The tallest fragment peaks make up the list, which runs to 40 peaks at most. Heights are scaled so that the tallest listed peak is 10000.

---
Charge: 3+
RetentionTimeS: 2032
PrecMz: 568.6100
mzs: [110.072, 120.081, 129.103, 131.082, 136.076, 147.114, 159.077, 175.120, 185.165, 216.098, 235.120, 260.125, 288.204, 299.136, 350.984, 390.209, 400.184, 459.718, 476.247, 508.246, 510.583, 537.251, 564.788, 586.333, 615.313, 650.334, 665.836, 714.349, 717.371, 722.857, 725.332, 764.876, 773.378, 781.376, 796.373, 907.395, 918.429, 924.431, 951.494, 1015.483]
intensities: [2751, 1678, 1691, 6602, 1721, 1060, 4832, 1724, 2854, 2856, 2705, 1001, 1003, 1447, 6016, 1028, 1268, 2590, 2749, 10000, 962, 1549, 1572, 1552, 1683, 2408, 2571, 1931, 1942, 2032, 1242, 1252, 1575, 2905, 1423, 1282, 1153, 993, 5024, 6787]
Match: SATNTTLPHMLM(ox)SQR
P(correct): 99%
Mods: oxidation on M12
Chemical formula: C69H118N22O24S2
Protein's organism: Homo sapiens
Precursor neutral mass: 1702.808 Da
Assigned peaks: imm. H (110.072), a2 (131.082), b2 (159.077), y1 (175.120), internal TN (216.098), internal PH (235.120), b3 (260.125), y3 (390.209), y7 2+ (459.718), y8-CH4SO 2+ (476.247), y8 2+ (508.246), y4 (537.251), y9 2+ (564.788), y5-CH4SO (586.333), y10 2+ (615.313), y5 (650.334), y11 2+ (665.836), y12-NH3 2+ (714.349), y6-CH4SO (717.371), y12 2+ (722.857), y13-NH3 2+ (764.876), y13 2+ (773.378), y6 (781.376), y7 (918.429), y8 (1015.483)

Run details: Sample origin: Homo sapiens. Enzymatic digestion was performed using trypsin. How were the ions fragmented? By HCD.